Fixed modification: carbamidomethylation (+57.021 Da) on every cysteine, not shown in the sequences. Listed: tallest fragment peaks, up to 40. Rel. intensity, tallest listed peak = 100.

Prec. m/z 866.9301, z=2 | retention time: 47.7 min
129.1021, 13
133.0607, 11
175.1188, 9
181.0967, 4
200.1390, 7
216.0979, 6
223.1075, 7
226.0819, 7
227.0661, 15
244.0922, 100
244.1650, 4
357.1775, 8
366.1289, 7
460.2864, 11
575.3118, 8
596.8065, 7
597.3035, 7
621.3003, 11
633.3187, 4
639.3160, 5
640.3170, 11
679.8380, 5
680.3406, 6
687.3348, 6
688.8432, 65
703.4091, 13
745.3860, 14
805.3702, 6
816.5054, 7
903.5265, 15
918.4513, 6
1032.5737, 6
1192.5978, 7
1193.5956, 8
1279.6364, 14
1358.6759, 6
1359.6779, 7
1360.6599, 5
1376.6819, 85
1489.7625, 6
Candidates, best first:
1. DQLPSCESLKDTIAR - almost certain
Explained intensity: 83%
Cleavages seen: 11 of 14
Taxon: Homo sapiens
Termini: one end was not made by the enzyme
Peak annotations: y1 at 175.1188, a2 at 216.0979, b2-H2O at 226.0819, b2-NH3 at 227.0661, b2 at 244.0922, b3 at 357.1775, y4 at 460.2864, y5 at 575.3118, y10++ at 596.8065, y10++ M+1 at 597.3035, y11++ at 640.3170, y12-H2O++ at 679.8380, y12-NH3++ at 680.3406, y12++ at 688.8432, y6 at 703.4091, y13++ at 745.3860, y7 at 816.5054, y8 at 903.5265, y9 at 1032.5737, y10 at 1192.5978, y10 M+1 at 1193.5956, y11 at 1279.6364, y12-H2O at 1358.6759, y12-H2O M+1 at 1359.6779, y12 at 1376.6819, y13 at 1489.7625

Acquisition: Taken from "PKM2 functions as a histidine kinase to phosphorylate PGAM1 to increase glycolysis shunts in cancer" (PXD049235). Sample species: Homo sapiens. The sample: strain: A549; material: cells; extract: PGAM1 immunoprecipitate, in-gel digest. Enzyme: trypsin. MS2 spectra: HCD, acquired on Q Exactive HF.